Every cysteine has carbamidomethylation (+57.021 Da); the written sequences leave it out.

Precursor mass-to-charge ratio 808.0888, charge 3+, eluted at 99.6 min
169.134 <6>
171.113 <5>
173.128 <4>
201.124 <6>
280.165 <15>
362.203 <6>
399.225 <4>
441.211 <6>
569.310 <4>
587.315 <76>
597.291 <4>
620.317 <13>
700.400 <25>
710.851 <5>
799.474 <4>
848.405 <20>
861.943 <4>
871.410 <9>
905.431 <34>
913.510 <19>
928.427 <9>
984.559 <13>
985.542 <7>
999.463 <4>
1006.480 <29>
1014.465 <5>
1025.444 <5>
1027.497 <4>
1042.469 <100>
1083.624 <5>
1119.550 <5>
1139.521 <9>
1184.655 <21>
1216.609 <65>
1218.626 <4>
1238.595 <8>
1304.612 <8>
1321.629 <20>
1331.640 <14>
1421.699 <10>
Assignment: [+43.0058]-SQTVHFQGNPVTVANVIPQAGSK (prob. 70%)
Fragment annotation: y4 = 362.20, y6 = 587.32, y7 = 700.40, y8 = 799.47, y9 = 913.51, y10 = 984.56, y11 = 1083.62, y12 = 1184.66, b7 = 871.41, b8 = 928.43, b9 = 1042.47, b10 = 1139.52, b11 = 1238.60, b16(2+) = 861.94, y6-H2O = 569.31, b4-H2O = 441.21, b9-NH3 = 1025.44, b12-H2O = 1321.63, b13-NH3 = 1421.70, b13-H2O(2+) = 710.85, internal-VA = 171.11, internal-TV-CO = 173.13, internal-TV = 201.12

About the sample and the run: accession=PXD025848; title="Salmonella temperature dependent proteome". Derived from Salmonella enterica subsp. enterica serovar Typhimurium str. 14028S. Recorded for this sample: strain: 14028s (NCTC 12023); genotype: wild type; material: whole cell lysate; treatment: growth temperature 20 °C; medium: LB medium. Digestion: trypsin. MS used: Q Exactive.